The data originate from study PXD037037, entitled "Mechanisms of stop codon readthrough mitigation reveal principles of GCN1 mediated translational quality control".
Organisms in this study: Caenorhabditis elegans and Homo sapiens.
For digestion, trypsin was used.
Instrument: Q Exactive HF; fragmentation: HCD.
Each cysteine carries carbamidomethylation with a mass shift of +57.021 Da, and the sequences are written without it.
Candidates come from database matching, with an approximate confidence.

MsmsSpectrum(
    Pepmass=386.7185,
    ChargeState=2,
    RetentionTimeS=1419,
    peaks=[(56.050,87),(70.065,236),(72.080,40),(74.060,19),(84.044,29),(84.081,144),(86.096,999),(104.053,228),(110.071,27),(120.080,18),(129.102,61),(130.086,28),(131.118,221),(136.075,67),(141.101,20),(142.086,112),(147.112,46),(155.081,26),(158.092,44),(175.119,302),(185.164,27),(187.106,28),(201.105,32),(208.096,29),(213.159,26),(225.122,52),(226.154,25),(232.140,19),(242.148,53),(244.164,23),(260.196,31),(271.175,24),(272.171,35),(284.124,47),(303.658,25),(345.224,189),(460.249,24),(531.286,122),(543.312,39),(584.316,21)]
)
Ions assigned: imm Q-NH3 (84.044), imm L/I (86.096), y(1)-NH3 (158.092), y(1) (175.119), b(2)-NH3 (225.122), b(2) (242.148), y(2)-NH3 (271.175), y(3) (345.224), y(4) (460.249), y(5) (531.286)
Leading candidate: LQADGLR - good
Elemental formula: C32H57N11O11; Mass error: -1.9 ppm; Backbone bonds with an ion: 4 of 6; Measured neutral mass: 771.422 Da; Order not fixed by the main ion series: L1-Q2, G5-L6